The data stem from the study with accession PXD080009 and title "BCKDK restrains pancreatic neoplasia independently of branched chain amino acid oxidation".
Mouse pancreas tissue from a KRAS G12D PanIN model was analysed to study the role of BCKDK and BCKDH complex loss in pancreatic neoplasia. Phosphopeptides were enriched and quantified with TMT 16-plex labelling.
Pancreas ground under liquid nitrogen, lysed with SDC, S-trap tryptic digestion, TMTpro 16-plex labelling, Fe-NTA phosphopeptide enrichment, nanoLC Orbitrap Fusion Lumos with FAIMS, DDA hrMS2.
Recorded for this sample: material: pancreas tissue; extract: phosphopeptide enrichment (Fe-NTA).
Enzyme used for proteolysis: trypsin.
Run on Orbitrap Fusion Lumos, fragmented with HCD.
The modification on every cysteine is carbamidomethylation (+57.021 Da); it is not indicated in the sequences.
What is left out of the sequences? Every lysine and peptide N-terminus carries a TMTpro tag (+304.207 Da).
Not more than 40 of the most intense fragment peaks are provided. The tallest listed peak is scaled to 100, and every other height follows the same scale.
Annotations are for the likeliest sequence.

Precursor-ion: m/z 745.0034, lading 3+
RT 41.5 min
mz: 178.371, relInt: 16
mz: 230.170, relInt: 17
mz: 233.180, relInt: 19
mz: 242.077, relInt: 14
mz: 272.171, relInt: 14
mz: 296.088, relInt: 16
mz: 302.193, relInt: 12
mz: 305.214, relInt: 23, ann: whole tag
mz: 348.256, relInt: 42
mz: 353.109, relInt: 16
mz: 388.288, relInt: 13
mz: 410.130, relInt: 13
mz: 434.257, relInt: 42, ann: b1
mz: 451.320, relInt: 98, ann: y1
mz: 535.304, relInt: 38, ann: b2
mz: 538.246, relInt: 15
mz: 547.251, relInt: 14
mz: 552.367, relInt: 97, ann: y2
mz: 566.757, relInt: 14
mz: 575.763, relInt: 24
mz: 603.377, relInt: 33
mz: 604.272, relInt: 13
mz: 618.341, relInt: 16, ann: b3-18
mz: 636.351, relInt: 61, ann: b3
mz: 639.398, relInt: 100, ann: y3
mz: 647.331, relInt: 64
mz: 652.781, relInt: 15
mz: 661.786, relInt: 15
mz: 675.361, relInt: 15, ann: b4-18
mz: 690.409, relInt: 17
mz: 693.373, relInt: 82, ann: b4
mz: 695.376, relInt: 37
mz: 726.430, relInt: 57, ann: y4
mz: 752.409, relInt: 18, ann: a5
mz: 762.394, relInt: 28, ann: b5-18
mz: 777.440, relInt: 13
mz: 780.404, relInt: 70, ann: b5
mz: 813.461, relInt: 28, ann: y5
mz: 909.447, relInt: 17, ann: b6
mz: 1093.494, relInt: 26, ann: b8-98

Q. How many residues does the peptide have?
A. 16 residues long.

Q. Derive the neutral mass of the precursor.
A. 2231.988 Da, calculated as (m/z − 1.00728) × 3.

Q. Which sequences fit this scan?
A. {"ETTGSES(+79.97)DGGDSSSTK": "99%"}